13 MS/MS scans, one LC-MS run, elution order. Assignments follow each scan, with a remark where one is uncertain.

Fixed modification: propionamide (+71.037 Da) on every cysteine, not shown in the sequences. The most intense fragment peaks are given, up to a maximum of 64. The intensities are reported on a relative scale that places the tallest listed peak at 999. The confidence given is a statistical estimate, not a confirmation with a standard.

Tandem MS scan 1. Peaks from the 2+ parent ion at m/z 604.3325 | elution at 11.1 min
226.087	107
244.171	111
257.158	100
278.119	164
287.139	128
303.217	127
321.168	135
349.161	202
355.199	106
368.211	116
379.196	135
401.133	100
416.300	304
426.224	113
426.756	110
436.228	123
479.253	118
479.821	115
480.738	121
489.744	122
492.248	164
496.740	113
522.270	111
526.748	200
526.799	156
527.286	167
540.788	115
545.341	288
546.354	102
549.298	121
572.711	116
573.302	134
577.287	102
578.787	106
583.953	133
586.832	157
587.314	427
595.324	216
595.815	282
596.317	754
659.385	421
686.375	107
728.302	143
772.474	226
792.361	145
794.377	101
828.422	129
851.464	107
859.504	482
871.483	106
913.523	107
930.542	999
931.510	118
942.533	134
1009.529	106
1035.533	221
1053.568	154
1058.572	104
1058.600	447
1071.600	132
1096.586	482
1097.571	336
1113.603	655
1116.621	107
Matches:
1. HQT(-18.01)NISELKR (good, 85%)
Elemental formula: C51H86N18O16 | Cleavages seen: 5 of 9 | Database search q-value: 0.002 | Protein: Band 4.1-like protein 3 (EPB41L3, Q9Y2J2) | Protein positions: 731-740 | Protein's organism: Homo sapiens
Peak identities:
y2 303.217
a3 321.168
b3 349.161
y3 416.300
y9-H2O++ 526.799
y9-NH3++ 527.286
y4 545.341
precursor-H2O++ 595.324
precursor-NH3++ 595.815
b7 792.361
y7 859.504
y8 942.533
y9-NH3 1053.568

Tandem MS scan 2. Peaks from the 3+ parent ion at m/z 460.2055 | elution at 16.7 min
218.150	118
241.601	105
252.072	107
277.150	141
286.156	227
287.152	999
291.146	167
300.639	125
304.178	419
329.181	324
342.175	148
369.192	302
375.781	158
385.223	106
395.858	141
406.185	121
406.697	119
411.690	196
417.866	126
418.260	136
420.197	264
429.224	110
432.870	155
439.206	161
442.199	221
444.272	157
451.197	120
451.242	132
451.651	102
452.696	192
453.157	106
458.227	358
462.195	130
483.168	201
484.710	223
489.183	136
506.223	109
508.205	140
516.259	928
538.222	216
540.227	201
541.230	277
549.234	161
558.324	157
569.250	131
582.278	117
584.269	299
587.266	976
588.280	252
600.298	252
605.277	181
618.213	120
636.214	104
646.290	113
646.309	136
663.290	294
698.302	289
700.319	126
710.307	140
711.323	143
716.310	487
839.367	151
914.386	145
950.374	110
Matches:
1. FRPDM(+15.99)EEEE(-18.01)AK (tentative, 40%)
2. FRPDM(+15.99)EEE(-18.01)EAK (speculative, 25%)
3. FRPDM(+15.99)E(-18.01)EEEAK (speculative, 15%)
4. FRPDM(+15.99)EE(-18.01)EEAK (speculative, 10%)
Protein: Proteasome subunit beta type-7 (PSMB7, Q99436) | Protein positions: 185-195 | Protein's organism: Homo sapiens
Peak identities for the first candidate:
y2 218.150
b2-NH3 287.152
b2 304.178
y3 329.181
y4 458.227
b4 516.259
y9++ 538.222
y5-H2O 569.250
y5 587.266
int(PDM(+15.99)EE) 618.213
b5 663.290
y6-H2O 698.302
y6 716.310

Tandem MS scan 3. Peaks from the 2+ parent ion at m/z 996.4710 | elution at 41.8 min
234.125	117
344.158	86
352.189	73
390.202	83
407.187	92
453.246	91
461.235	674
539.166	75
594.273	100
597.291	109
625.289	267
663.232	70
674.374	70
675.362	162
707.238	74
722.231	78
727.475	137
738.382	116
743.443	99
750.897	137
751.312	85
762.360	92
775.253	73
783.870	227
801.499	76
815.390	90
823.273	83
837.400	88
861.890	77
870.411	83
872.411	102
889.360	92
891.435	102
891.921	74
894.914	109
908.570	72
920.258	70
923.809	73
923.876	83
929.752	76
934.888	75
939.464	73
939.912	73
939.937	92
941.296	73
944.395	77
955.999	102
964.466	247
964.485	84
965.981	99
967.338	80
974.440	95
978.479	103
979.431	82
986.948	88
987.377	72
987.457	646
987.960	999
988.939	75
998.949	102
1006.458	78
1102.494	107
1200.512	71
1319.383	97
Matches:
1. LHTTGDLTM(+15.99)DTDLTAAN(+0.98)GK (tentative, 55%)
Peak identities:
y4 390.202
b4 453.246
y5 461.235
b6 625.289
y7 675.362
b7 738.382
b16++ 837.400
y9 891.435
b17++ 894.914
y18++ 939.912
precursor-CH4SO++ 964.466
precursor-H2O++ 987.457
precursor-NH3++ 987.960
y10 1006.458

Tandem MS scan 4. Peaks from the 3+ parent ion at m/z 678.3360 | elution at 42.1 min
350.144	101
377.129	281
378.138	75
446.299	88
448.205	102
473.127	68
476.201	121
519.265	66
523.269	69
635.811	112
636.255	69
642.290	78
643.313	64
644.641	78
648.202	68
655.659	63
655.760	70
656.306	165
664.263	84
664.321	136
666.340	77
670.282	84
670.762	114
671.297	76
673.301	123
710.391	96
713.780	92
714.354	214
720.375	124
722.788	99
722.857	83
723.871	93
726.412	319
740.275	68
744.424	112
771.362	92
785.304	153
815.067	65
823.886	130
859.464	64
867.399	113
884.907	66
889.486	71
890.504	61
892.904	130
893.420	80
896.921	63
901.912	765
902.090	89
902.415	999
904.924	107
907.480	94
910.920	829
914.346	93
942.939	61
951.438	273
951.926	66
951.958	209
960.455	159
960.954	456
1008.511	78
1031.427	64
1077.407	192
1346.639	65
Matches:
1. IVSSSDVGHDEYST(-18.01)QSLVK (speculative, 20%)
2. IVSSSDVGHDEYS(-18.01)TQSLVK (speculative, 15%)
Peak identities for the first candidate:
int(SSSD) 377.129
y4 446.299
y11-H2O++ 635.811
y12-H2O++ 664.321
y13-NH3++ 714.354
y13++ 722.857
y7-H2O 726.412
y7 744.424
y14-H2O++ 771.362
y15++ 823.886
y16++ 867.399
y8-H2O 889.486
y17-H2O++ 901.912
y17-NH3++ 902.415
y8 907.480
y17++ 910.920
y18-H2O++ 951.438
y18++ 960.455

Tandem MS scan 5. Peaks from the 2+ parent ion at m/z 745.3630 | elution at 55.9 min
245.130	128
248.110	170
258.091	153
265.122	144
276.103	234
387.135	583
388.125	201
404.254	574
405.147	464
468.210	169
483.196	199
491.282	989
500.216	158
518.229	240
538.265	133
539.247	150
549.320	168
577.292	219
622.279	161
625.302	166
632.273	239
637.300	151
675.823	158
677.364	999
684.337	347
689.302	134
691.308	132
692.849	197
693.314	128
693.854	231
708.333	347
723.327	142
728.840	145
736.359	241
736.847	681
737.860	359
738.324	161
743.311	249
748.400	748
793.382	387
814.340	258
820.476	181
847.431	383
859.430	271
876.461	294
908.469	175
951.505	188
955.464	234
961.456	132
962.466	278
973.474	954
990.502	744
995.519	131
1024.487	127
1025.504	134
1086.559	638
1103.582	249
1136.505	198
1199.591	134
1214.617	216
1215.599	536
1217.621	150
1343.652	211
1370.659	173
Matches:
1. CTE(-18.01)LNQAWSSLGK (fair, 80%)
2. CT(-18.01)ELNQAWSSLGK (speculative, 10%)
Protein: Spectrin alpha chain, non-erythrocytic 1 (SPTAN1, Q13813) | Protein positions: 1314-1326 | Protein's organism: Homo sapiens
Peak identities for the first candidate:
a2 248.110
b2-H2O 258.091
b2 276.103
b3 387.135
y4 404.254
y5 491.282
b4 500.216
y6 677.364
precursor-H2O++ 736.359
precursor-NH3++ 736.847
y7 748.400
y8-NH3 859.430
y8 876.461
y9-NH3 973.474
y9 990.502
y10-NH3 1086.559
y10 1103.582
y11 1214.617

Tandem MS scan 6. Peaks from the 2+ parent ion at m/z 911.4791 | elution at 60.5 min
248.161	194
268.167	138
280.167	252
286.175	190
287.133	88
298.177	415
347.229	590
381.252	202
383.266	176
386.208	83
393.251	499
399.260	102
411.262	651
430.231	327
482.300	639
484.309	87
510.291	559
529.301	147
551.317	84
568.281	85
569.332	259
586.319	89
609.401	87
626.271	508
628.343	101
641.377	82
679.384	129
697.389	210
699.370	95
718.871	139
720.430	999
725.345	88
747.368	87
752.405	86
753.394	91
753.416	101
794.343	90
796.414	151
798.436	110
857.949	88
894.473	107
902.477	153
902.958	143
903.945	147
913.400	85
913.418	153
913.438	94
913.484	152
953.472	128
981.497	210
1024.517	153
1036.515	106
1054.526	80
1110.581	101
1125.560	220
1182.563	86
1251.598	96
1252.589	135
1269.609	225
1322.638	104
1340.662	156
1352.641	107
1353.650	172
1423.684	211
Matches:
1. AITIAS(+27.99)QTNCPLYVTK (tentative, 60%)
2. AITIASQT(+27.99)NCPLYVTK (speculative, 25%)
Protein: Dihydropyrimidinase-related protein 3 (DPYSL3, Q14195) | Protein positions: 239-254 | Protein's organism: Homo sapiens
Peak identities for the first candidate:
y2 248.161
b3-H2O 268.167
b3 286.175
y3 347.229
b4-H2O 381.252
b4 399.260
y4 510.291
y6 720.430
b8-H2O 796.414
y7 894.473
precursor-H2O++ 902.477
precursor-NH3++ 902.958
y11 1352.641
y11 13C 1353.650
y12 1423.684

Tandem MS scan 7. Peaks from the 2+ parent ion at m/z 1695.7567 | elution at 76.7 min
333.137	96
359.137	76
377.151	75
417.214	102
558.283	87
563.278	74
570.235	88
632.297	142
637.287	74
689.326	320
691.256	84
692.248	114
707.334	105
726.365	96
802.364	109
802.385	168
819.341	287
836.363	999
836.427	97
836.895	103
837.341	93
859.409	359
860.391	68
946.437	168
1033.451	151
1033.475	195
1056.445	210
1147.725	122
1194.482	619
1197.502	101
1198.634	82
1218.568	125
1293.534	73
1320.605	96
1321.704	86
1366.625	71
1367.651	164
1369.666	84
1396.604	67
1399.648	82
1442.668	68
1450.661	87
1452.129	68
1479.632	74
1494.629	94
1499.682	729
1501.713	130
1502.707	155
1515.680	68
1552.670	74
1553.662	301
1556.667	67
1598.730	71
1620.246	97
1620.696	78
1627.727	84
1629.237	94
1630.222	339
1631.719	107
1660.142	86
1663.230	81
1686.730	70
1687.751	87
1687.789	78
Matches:
1. (+27.99)-LYQSAGGMP(+15.99)GGMPGGFPGGGAPPSGGASSGPTIEEVD (speculative, 20%)
2. (+27.99)-LYQSAGGMPGGM(+15.99)PGGFPGGGAPPSGGASSGPTIEEVD (speculative, 10%)
Peak identities for the first candidate:
int(GGMP(+15.99)) 359.137
y7 802.385
b8-NH3 819.341
b8 836.363
y8 859.409
y9 946.437
y10 1033.475
b12 1194.482
y13 1218.568
y16 1499.682
b16 1552.670
y18 1627.727
b17-H2O 1631.719
precursor-H2O++ 1686.730

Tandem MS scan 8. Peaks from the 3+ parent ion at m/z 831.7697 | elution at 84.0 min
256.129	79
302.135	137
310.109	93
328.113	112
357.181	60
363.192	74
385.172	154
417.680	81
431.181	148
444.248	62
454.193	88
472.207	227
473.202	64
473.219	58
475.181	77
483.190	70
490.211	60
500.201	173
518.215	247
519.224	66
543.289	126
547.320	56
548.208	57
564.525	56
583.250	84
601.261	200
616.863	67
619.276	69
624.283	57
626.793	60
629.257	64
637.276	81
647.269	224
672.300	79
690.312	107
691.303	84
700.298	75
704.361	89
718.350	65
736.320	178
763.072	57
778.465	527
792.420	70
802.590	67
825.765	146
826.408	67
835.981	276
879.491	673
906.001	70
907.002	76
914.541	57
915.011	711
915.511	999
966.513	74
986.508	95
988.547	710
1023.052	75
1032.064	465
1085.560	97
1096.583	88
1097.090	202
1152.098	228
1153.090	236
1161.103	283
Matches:
1. (+27.99)-TATESFASDPILYRPVAVALDTK (speculative, 20%)
2. TAT(+27.99)ESFASDPILYRPVAVALDTK (speculative, 20%)
Peak identities for the first candidate:
b3 302.135
y3 363.192
b4 431.181
b5-H2O 500.201
b5 518.215
y11++ 616.863
b6-H2O 647.269
b7 736.320
y14++ 778.465
precursor-H2O+++ 825.765
y15++ 835.981
y16++ 879.491
y17-H2O++ 906.001
y17++ 915.011
y17++ 13C 915.511
y18++ 988.547
y19-H2O++ 1023.052
y19++ 1032.064
y20++ 1096.583
y20++ 13C 1097.090

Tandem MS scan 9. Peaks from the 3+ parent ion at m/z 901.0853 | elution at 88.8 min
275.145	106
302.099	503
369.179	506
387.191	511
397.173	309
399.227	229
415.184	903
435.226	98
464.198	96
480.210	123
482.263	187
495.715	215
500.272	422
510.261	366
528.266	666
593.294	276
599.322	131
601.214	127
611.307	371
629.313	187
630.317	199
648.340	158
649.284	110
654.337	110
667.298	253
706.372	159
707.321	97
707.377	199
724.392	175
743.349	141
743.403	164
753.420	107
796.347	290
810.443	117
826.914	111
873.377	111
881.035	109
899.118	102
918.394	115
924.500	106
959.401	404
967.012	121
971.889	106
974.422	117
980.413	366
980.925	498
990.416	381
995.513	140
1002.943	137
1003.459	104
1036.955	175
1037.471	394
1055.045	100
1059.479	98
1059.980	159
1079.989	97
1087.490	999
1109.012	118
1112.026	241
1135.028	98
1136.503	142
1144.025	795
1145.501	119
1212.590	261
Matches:
1. EGDIITLTNQIDENWYEGM(+15.99)LHGH (good, 85%)
Elemental formula: C117H173N31O41S | Cleavages seen: 9 of 22 | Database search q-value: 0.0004 | Protein: Endophilin-A1 (SH3GL2, Q99962) | Protein positions: 313-335 | Protein's organism: Homo sapiens
Peak identities:
b3 302.099
b4-H2O 397.173
int(GDII) 399.227
b4 415.184
y8++ 480.210
a5 500.272
b5-H2O 510.261
b5 528.266
b6-H2O 611.307
b6 629.313
y6 667.298
b7-H2O 724.392
y7 796.347
y8 959.401
y16-NH3++ 971.889
y16++ 980.413
y17++ 1036.955
y18++ 1087.490
y19-CH4SO++ 1112.026
y19-H2O++ 1135.028
y19++ 1144.025
y9 1145.501

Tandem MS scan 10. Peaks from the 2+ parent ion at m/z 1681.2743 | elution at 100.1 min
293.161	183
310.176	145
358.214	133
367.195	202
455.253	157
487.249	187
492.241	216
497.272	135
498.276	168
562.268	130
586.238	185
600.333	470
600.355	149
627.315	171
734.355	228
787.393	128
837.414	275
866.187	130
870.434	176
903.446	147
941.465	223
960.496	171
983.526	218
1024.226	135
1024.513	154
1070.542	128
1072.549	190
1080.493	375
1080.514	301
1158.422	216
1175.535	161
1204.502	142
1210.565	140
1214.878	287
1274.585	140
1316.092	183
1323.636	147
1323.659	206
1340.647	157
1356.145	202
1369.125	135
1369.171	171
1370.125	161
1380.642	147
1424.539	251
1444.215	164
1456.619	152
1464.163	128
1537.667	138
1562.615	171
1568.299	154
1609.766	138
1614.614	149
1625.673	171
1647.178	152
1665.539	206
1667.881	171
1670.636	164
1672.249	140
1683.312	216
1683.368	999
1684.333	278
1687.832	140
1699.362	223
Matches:
1. SAPVAAEPFLSGTSSNYVEEMYCAWLENPK (tentative, 60%)
Peak identities:
y3 358.214
y4 487.249
b6 497.272
y5 600.333
b9 870.434
b10 983.526
b11 1070.542
precursor-H2O++ 1672.249

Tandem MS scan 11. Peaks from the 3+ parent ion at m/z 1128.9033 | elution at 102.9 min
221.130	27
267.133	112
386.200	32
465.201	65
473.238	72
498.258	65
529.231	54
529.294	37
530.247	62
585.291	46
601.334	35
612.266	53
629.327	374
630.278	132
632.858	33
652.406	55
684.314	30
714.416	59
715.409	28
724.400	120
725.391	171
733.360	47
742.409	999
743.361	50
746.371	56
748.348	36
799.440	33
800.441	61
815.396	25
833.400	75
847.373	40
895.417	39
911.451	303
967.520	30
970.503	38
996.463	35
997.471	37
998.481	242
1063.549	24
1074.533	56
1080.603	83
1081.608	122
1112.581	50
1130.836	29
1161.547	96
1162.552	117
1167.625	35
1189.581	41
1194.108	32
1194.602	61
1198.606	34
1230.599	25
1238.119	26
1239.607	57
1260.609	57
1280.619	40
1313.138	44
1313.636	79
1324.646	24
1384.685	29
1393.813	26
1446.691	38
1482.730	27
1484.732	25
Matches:
1. NVTASGVIPQISLIM(+15.99)GPCAGGAVYSPALTDFTF (good, 95%)
Elemental formula: C152H238N36O47S2 | Cleavages seen: 17 of 32 | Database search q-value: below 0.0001 | Protein: Propionyl-CoA carboxylase beta chain, mitochondrial (PCCB, P05166) | Protein positions: 183-215 | Protein's organism: Homo sapiens
Peak identities:
y2 267.133
b4 386.200
int(TDFT) 465.201
b5 473.238
int(PALTD) 498.258
y4 529.231
b6 530.247
a7 601.334
y5-H2O 612.266
b7 629.327
y5 630.278
int(PQISLI) 652.406
a8 714.416
b8-H2O 724.400
b8-NH3 725.391
b8 742.409
y6 743.361
y8 911.451
b10 967.520
y9 998.481
b11 1080.603
y10 1161.547
y10 13C 1162.552
b12 1167.625
y11 1260.609
y12-H2O 1313.636
b14 1393.813

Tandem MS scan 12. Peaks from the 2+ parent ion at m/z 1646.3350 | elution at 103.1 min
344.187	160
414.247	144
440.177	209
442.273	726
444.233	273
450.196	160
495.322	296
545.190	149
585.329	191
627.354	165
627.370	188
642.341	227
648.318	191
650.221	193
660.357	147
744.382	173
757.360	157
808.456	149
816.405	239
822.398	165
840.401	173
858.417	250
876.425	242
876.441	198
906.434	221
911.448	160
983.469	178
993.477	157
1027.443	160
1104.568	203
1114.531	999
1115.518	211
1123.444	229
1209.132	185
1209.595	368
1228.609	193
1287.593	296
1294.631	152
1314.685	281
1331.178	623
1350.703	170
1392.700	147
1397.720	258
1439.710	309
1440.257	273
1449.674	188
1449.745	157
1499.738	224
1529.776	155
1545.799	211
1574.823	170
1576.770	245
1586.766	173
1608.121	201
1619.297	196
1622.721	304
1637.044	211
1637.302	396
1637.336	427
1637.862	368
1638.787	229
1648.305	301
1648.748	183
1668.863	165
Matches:
1. STLITDGSTPIN(+0.98)LFNTAFGLLGM(+15.99)GPEGQPLGR (tentative, 45%)
2. STLITDGSTPINLFN(+0.98)TAFGLLGM(+15.99)GPEGQPLGR (speculative, 5%)
Peak identities for the first candidate:
y4 442.273
y6 627.354
b8-H2O 757.360
b9-H2O 858.417
b9 876.425
y11 1114.531
y12-H2O 1209.595
b13 1314.685
y26++ 1331.178
y14 1397.720
precursor-H2O++ 1637.336

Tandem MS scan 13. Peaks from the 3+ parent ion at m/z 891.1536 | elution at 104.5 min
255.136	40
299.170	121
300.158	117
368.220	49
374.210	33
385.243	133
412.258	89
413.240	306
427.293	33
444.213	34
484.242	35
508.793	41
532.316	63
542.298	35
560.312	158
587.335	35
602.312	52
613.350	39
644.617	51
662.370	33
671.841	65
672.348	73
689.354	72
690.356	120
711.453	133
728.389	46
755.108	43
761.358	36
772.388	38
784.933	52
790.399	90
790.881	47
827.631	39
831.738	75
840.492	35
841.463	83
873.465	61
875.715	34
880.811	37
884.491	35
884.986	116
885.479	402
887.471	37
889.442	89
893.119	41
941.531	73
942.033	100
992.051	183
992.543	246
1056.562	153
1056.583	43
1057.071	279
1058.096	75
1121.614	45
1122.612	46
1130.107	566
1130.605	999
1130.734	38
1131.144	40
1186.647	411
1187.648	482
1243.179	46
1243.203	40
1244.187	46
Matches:
1. N(+0.98)AILFETISLIIHYDSEPNLLVR (firm, 98%)
Elemental formula: C123H195N29O37 | Cleavages seen: 13 of 22 | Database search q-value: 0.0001 | Protein: AP-2 complex subunit alpha-1 (AP2A1, O95782) | Protein positions: 307-329 | Protein's organism: Homo sapiens
Peak identities:
b3 300.158
a4 385.243
b4 413.240
int(ISLI) 427.293
a5 532.316
b5-H2O 542.298
b5 560.312
y11++ 671.841
y11++ 13C 672.348
b6 689.354
y6 711.453
y12++ 728.389
b7-H2O 772.388
y13++ 784.933
b7 790.399
y7 840.492
y14++ 841.463
y15++ 884.986
precursor-NH3+++ 885.479
y16++ 941.531
y16++ 13C 942.033
y17++ 992.051
y18++ 1056.562
y18++ 13C 1057.071
y19++ 1130.107
y19++ 13C 1130.605
y20++ 1186.647
y21++ 1243.179

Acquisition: The material is from Homo sapiens. Recorded for this sample: material: cerebral cortex; clinical group: chronic traumatic encephalopathy; extract: sarkosyl-insoluble fraction. Digestion protease: trypsin. Measured on timsTOF Pro.